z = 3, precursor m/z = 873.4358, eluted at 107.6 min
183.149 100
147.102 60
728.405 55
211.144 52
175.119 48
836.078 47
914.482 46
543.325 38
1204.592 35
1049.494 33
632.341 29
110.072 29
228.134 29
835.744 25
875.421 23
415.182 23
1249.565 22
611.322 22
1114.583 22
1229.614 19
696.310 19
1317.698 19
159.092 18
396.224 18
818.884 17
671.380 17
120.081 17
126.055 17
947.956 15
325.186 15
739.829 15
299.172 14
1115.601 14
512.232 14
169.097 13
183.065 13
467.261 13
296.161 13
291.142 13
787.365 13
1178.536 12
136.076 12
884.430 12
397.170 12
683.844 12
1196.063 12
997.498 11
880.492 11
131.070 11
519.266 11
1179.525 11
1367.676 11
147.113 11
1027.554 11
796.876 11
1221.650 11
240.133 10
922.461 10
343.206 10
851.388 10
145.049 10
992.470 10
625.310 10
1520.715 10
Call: LPPTTDVGAGGTGQHDSLWGGAPGTLR [0.90]
Modifications: none; Calculated mass: 2617.2885 Da; Error: -1.1 ppm; Intensity explained: 55%; Bonds covered: 13 of 26; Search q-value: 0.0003; Source protein: Deleted in lung and esophageal cancer protein 1 Ig-like domain-containing protein (CHLRE_06g296850v5, A0A2K3DQM4); Protein positions: 1660-1686; Organism: Chlamydomonas reinhardtii; Residues whose order the peaks leave open: P3-D6, G8-Q14, G21-A22, P23-L26
Explained peaks:
mz,ion
110.072,imm H
159.092,imm W
169.097,internal AP
175.119,y1
183.149,a2
211.144,b2
296.161,internal PPT
299.172,y6-NH3²⁺
415.182,internal PTTD
512.232,internal PPTTD
543.325,y5
625.310,b6
671.380,y7
683.844,y13²⁺
728.405,y8
787.365,b17-H2O²⁺
835.744,y26³⁺
836.078,y26³⁺ isotope
875.421,y18-NH3²⁺
914.482,y9
947.956,y20²⁺
997.498,y21²⁺
1027.554,y10
1114.583,y11
1196.063,y25-NH3²⁺
1204.592,y25²⁺
1229.614,y12
Further peaks fit a co-eluting peptide: VQASLAEGASLSDAWSR (2+, m/z 874.43): b2 228.134, y4 519.266, y9 992.470, y10 1049.494, y11 1178.536

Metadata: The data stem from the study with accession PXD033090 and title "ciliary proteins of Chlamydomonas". Material from Chlamydomonas reinhardtii was analysed. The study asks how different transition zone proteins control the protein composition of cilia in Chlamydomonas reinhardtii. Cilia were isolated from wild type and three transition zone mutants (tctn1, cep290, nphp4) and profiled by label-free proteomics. Conditions of this sample: strain: 21gr (CC-1690, mt+); genotype: wild type; material: cilia. Enzyme used for proteolysis: trypsin. Peptides were fragmented with HCD and the spectra were recorded on Q Exactive HF.